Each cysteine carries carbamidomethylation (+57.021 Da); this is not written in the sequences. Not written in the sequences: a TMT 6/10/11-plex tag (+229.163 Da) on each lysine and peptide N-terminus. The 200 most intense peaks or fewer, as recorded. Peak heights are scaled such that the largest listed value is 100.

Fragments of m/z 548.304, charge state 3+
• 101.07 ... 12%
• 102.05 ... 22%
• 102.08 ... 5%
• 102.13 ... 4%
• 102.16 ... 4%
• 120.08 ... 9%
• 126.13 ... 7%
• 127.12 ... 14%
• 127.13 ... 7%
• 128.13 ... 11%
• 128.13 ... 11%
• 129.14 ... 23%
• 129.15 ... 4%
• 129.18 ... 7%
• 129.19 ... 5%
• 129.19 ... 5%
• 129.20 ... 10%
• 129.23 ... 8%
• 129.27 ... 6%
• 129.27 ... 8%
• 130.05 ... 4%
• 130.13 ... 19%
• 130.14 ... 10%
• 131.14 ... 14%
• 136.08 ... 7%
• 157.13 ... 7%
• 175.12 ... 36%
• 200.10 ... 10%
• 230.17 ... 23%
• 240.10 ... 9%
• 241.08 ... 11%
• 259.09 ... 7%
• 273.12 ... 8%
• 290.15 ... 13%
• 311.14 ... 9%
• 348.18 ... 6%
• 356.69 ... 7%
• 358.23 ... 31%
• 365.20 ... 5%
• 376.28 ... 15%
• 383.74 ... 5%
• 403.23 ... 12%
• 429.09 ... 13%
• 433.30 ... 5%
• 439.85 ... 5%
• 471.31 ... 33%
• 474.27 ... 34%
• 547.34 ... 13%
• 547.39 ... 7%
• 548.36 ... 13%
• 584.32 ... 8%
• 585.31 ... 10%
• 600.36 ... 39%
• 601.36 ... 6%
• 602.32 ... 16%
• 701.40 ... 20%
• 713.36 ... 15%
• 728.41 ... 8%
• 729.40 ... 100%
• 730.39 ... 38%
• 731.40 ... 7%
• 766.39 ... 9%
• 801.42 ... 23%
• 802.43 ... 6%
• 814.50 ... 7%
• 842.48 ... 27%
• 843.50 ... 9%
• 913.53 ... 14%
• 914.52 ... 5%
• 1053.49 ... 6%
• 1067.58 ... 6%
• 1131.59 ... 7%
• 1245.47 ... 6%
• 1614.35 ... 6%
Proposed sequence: QLEELAQQAIDR
Conf.: secure
Elemental formula: C67[13C]4H120N19[15N]O24
Intensity explained: 70%
Bonds covered: 11 of 11
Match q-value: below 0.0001
Taxon: Rattus norvegicus
Neutral mass: 1641.890 Da
Stretches of unproven order: none
Assignments:
b4 729.40
b3 600.36
y6 730.39
y1 175.12
y4 474.27
b2 471.31
b1 358.23
b5 842.48
y7 801.42
reporter 129.14
whole tag 230.17
imm(E) 102.05
a4 701.40
reporter 130.13
y5 602.32
y6-NH3 713.36
reporter 127.12
reporter 131.14
y2 290.15
y3 403.23
imm(Q) 101.07
reporter 128.13
internal EE-H2O 241.08
reporter 128.13
y5-NH3 585.31
internal AQ 200.10
reporter 130.14
y2-NH3 273.12
y5-H2O 584.32
internal EE 259.09
reporter 126.13
y6-H2O++ 356.69
y6 iso1 731.40
reporter 127.13
b3 iso1 601.36

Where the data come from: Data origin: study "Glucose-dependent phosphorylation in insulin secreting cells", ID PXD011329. The sample under study is from Rattus norvegicus. RIPA lysis, TCEP reduction, iodoacetamide alkylation, methanol/chloroform precipitation, trypsin/LysC digestion, TMT10plex labelling and pooling, TiO2 phosphopeptide enrichment; nano RP-LC MS/MS on an LTQ Orbitrap Elite with C18 PepMap columns. Conditions of this sample: strain: INS-1E; material: cell lysate; medium: Krebs-Ringer bicarbonate HEPES buffer; multiplexed conditions: high glucose 16.7 mM and low glucose 2.5 mM at 5, 30 and 60 min. Digested with trypsin. Instrument used: LTQ Orbitrap Elite.